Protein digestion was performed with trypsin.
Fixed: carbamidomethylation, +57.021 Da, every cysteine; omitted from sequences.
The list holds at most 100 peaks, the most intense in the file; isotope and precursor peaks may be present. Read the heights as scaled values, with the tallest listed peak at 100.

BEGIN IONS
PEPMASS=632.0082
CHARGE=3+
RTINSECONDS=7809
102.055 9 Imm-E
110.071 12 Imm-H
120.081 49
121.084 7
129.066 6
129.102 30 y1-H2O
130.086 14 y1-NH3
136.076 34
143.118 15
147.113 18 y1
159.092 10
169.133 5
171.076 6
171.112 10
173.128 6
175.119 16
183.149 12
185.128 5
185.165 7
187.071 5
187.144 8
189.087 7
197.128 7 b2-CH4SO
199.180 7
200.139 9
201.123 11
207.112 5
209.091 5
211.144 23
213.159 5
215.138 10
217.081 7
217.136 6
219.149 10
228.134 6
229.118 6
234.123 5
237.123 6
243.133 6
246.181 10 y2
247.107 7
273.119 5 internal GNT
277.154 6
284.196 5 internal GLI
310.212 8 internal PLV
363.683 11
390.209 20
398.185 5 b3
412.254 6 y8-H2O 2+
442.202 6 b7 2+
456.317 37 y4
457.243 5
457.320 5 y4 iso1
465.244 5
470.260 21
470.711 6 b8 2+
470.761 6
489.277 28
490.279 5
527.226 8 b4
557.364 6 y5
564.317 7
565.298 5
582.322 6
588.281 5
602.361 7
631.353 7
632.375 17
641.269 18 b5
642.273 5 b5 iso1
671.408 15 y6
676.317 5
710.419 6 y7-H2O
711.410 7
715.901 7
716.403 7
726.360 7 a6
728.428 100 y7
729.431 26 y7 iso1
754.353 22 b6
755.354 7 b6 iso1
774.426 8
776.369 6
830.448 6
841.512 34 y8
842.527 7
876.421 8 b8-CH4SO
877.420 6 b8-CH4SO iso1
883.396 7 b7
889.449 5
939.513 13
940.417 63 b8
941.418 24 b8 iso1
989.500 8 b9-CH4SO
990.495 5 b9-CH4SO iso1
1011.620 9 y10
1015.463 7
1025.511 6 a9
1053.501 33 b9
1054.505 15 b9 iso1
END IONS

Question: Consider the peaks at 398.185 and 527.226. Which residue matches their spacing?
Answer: The gap comes to 129.041. The residue that fits is glutamate (E), residue mass 129.043.

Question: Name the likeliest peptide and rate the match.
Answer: M[Oxidation]IHENIEGLIGNTPLVK (confidence 99%)

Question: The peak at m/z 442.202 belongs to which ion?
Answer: The peak at m/z 442.202 is b7 2+: the first 7 residues (MIHENIE), charge 2+.

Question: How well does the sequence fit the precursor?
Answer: Calculated m/z: 632.0083; error: -0.1 ppm.

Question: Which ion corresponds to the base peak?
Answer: Assignment for m/z 728.428: y7, i.e. the last 7 residues (GNTPLVK), charge 1+.

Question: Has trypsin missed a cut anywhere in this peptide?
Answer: No missed cleavages.